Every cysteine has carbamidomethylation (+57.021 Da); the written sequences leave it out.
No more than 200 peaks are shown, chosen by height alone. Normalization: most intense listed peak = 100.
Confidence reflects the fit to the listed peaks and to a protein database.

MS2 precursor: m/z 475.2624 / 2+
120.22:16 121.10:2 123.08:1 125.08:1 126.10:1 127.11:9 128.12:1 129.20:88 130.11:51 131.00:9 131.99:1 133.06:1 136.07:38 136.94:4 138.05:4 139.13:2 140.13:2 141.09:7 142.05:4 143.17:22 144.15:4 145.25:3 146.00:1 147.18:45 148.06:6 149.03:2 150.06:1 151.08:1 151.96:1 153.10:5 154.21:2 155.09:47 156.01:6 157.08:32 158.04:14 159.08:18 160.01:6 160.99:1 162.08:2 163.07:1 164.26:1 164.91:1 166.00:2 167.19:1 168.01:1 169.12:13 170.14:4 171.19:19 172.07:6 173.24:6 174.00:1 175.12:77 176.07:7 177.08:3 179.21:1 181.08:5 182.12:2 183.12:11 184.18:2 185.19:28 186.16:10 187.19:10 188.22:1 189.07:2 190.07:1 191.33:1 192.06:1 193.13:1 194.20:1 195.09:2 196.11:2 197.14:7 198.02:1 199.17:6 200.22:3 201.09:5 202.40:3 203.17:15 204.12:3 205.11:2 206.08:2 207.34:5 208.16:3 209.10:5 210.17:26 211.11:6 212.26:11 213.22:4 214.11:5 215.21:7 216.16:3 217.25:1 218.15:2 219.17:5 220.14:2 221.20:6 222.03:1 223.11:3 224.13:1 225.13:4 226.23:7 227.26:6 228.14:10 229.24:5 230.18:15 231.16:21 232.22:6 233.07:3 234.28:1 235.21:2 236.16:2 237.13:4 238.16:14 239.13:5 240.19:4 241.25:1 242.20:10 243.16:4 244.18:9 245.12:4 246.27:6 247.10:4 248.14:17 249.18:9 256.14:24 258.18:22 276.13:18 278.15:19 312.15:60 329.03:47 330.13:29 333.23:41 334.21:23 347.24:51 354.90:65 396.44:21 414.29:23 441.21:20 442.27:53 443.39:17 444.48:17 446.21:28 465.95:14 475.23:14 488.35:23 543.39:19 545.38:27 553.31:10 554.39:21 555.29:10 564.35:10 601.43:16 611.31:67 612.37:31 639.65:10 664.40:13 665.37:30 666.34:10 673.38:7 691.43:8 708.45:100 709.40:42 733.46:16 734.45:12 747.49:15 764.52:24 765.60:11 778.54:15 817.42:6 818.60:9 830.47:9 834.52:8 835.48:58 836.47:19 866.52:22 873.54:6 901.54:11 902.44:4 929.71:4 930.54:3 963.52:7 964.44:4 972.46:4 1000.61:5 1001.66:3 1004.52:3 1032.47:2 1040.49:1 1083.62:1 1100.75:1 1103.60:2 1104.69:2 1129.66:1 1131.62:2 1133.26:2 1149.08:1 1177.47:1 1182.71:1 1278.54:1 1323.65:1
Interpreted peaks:
| m/z | ion |
|---|---|
| 147.18 | y1 +K |
| 246.27 | y2 +V |
| 347.24 | y3 +T |
| 446.21 | y4 +V |
| 543.39 | y5 +P |
| 747.49 | y7 +GF |
| 818.60 | y8 +A |
| 203.17 | b2 +MA |
| 129.20 | y1-H2O |
| 228.14 | y2-H2O |
| 673.38 | y6-NH3 |
| 185.19 | b2-H2O |
| 242.20 | b3-H2O |
| 175.12 | a2 |
| 120.22 | immonium F |
Candidate sequences:
- MAGFPVTVK (confidence 99%)
Chemical formula: C44H72N10O11S
Precursor mass error: -0.0 ppm
Intensity explained: 18%
Cleavages seen: 7 of 8
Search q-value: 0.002
Taxon: Mycolicibacterium smegmatis
Order not fixed by the main ion series: G3-F4

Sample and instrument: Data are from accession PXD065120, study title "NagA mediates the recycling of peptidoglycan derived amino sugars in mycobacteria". Biological source: Mycolicibacterium smegmatis. Conditions of this sample: material: whole cells; medium: Middlebrook 7H9; time: mid-exponential phase (OD600 0.8); genotype: wild type. Digestion was done with trypsin. MS instrument: Orbitrap Fusion. Expect fragment mass errors of up to 0.5 m/z.